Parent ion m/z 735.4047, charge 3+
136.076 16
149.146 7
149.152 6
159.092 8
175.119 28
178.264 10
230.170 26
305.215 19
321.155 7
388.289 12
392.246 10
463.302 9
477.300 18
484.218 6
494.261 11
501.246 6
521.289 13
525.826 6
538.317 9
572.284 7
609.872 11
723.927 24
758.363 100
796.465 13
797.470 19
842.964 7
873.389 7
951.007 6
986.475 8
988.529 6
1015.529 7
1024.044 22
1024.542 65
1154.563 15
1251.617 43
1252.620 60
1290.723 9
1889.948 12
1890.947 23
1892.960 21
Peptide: [TMTpro]-SEK[TMTpro]PPAIDWAYYR
Confidence in the match: near certain
Modified residues: a TMTpro tag on the N-terminus and a TMTpro tag on K3; Formula: C91[13C]14H156N20[15N]4O27; Calculated monoisotopic mass: 2203.1923 Da; Precursor mass error: -0.0 ppm; Explained intensity: 59%; Bond coverage: 10 of 12; From protein: ATP synthase peripheral stalk subunit d, mitochondrial (Atp5pd, Q9DCX2); Protein positions: 46-58; Neutral mass: 2203.192 Da; Termini: one end was not made by the enzyme; Residues the ladder does not order: P5-A6
Fragment ions: imm. Y 136.08, imm. W 159.09, y1 175.12, cleaved tag 305.22, y2-NH3 321.16, b1 392.25, b3^2 477.30, y3-NH3 484.22, internal-PPAID 494.26, y3 501.25, b2 521.29, b4^2 525.83, y4 572.28, b6^2 609.87, b8^2 723.93, y5 758.36, y6 873.39, y7 986.48, y9 1154.56, y10 1251.62, y10 isotope 1252.62

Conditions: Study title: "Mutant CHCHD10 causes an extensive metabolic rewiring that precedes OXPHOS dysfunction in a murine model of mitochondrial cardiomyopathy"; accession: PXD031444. Species: Mus musculus. Sample conditions: material: heart. enzyme=trypsin. Data were collected with HCD fragmentation on Orbitrap Fusion Lumos.